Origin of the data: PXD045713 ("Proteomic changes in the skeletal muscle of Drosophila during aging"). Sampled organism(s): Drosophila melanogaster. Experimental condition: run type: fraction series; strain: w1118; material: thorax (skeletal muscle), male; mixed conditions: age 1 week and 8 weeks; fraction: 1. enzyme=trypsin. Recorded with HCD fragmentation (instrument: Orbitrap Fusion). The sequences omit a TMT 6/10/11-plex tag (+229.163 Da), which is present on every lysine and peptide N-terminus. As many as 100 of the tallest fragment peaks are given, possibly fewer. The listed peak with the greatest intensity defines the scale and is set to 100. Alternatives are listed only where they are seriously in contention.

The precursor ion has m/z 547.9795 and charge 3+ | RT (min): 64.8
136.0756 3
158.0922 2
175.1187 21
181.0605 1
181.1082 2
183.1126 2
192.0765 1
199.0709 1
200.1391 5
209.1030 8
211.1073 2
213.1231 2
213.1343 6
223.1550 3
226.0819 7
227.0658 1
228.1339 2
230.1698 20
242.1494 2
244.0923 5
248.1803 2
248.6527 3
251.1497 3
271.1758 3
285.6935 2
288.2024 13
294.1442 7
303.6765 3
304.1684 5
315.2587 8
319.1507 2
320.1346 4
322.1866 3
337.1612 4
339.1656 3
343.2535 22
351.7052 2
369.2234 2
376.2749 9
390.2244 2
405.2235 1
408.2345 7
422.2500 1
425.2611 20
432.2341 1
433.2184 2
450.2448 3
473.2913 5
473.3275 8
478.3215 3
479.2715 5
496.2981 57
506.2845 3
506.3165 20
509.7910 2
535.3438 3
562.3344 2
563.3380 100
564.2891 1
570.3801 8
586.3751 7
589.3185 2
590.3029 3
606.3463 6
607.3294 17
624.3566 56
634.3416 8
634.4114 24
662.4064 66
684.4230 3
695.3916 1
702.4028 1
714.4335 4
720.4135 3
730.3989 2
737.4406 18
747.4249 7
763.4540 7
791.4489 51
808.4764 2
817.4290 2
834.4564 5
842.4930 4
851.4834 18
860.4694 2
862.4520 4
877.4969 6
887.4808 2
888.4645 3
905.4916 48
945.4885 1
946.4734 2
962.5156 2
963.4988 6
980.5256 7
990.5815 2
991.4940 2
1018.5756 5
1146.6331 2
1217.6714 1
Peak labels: 175.1187 y(1) +R, 288.2024 y(2) +I, 425.2611 y(3) +H, 213.1343 y(3) 2+, 496.2981 y(4) +A, 248.6527 y(4) 2+, 624.3566 y(5) +Q, 737.4406 y(6) +L, 369.2234 y(6) 2+, 851.4834 y(7) +N, 980.5256 y(8) +E, 343.2535 b(1) +L, 506.3165 b(2) +Y, 563.3380 b(3) +G, 662.4064 b(4) +V, 791.4489 b(5) +E, 905.4916 b(6) +N, 1018.5756 b(7) +L, 1146.6331 b(8) +Q, 1217.6714 b(9) +A, 158.0922 y(1)-NH3, 271.1758 y(2)-NH3, 408.2345 y(3)-NH3, 479.2715 y(4)-NH3, 607.3294 y(5)-NH3, 304.1684 y(5)-NH3 2+, 720.4135 y(6)-NH3, 834.4564 y(7)-NH3, 962.5156 y(8)-H2O, 963.4988 y(8)-NH3, 887.4808 b(6)-H2O, 888.4645 b(6)-NH3, 315.2587 a(1), 478.3215 a(2), 535.3438 a(3), 634.4114 a(4), 763.4540 a(5), 877.4969 a(6), 990.5815 a(7), 181.1082 AH-CO internal, 200.1391 NL-CO internal, 209.1030 AH internal, 223.1550 HI-CO internal, 226.0819 EN-H2O internal, 228.1339 NL internal, 242.1494 LQ internal, 244.0923 EN internal, 251.1497 HI internal, 322.1866 AHI internal, 337.1612 QAH internal, 450.2448 LQAH internal, 136.0756 Y immonium, 230.1698 tag ion
Candidates, best first: {"LYGVENLQAHIR": "99%"}
Elemental formula: C71[13C]4H121N20[15N]O20
Monoisotopic mass: 1640.9201 Da
Error: -2.1 ppm
Intensity explained: 83%
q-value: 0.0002
Observed mass: 1640.917 Da
Residues the ladder does not order: none